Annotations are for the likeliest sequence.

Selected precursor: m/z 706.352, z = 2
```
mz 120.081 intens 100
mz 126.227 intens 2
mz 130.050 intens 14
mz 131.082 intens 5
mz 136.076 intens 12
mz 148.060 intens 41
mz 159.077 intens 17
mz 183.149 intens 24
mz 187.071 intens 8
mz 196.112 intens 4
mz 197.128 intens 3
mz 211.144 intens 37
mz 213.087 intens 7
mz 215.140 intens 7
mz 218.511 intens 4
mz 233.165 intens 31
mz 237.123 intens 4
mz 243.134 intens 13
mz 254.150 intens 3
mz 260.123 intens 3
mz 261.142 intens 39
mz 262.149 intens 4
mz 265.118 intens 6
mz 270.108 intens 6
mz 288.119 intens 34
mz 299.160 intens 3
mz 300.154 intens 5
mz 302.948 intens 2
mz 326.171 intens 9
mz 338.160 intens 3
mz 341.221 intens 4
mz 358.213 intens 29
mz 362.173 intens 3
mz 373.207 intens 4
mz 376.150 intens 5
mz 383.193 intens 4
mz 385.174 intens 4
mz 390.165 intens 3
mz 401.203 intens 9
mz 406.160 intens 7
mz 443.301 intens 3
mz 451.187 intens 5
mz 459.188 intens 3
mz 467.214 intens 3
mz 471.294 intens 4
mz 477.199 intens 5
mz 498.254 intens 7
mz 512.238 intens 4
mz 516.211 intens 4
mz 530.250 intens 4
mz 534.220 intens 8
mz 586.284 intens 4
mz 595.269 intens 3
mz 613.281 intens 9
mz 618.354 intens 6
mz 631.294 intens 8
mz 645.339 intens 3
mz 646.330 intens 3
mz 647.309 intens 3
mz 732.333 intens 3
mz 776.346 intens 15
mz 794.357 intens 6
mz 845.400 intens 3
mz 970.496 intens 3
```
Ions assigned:
148.06	y1
261.14	y2
618.35	y5
159.08	b2
288.12	b3
401.20	b4
530.25	b5
631.29	b6
794.36	b7
130.05	y1-H2O
243.13	y2-H2O
270.11	b3-H2O
383.19	b4-H2O
512.24	b5-H2O
613.28	b6-H2O
776.35	b7-H2O
131.08	a2
260.12	a3
373.21	a4
183.15	int. PL-CO
187.07	int. GE
211.14	int. PL
237.12	int. TY-CO
265.12	int. TY
300.15	int. GEI
358.21	int. PLF
362.17	int. TYP
471.29	int. PLFL
120.08	immonium F
136.08	immonium Y
Peptide call: TGEIETYPLFLE 0.99
Formula: C66H98N12O22
Monoisotopic mass: 1410.6919 Da
Explained intensity: 74%
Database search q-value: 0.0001
Observed mass: 1410.689 Da
Order taken from the database: T1-G2, P8-F10

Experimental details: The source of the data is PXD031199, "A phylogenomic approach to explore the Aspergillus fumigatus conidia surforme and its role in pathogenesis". Sample details: material: conidial surface peptides (trypsin shaving); medium: potato dextrose agar. Digestion enzyme: trypsin. Tandem mass spectra were obtained on Q Exactive HF.